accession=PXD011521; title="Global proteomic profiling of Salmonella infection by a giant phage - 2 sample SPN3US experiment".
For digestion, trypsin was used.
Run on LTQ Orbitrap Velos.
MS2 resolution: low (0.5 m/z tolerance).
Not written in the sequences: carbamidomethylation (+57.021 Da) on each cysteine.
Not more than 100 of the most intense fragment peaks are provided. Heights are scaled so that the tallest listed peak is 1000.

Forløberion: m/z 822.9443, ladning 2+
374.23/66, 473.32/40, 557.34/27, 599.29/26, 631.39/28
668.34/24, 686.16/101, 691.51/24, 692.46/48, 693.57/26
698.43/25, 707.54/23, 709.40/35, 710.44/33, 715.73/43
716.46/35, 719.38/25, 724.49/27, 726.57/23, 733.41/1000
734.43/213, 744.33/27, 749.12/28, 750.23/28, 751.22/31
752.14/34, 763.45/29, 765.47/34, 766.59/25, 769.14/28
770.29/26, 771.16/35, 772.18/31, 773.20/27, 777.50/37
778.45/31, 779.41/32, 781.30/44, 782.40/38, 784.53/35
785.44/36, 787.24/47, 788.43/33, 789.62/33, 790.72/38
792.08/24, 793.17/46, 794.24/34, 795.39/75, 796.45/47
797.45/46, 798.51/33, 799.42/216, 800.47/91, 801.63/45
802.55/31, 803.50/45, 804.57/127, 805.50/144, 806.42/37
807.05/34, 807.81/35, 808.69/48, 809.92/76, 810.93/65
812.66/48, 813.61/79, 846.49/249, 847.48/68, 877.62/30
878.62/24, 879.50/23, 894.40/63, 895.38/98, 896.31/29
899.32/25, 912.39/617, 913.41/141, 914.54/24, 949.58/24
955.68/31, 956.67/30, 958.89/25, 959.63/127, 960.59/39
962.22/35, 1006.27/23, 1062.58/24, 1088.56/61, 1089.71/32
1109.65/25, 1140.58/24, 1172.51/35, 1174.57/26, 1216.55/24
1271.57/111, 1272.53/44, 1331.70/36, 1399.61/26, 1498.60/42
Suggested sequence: DVVDQELLPYVQVK
Confidence in the match: confident
Precursor mass error: -1.8 ppm; Cleavages seen: 8 of 13; Order taken from the database: D1-V3, D4-Q5, P9-Y10, V13-K14
Peak assignments: 374.23 -> y3, 473.32 -> y4, 557.34 -> b5, 668.34 -> b6-H2O, 686.16 -> b6, 733.41 -> y6, 734.43 -> y6 iso1, 781.30 -> b7-H2O, 799.42 -> b7, 800.47 -> b7 iso1, 846.49 -> y7, 847.48 -> y7 iso1, 894.40 -> b8-H2O, 895.38 -> b8-NH3, 896.31 -> b8-NH3 iso1, 912.39 -> b8, 913.41 -> b8 iso1, 959.63 -> y8, 960.59 -> y8 iso1, 1088.56 -> y9, 1089.71 -> y9 iso1, 1172.51 -> b10, 1271.57 -> b11, 1272.53 -> b11 iso1, 1331.70 -> y11, 1399.61 -> b12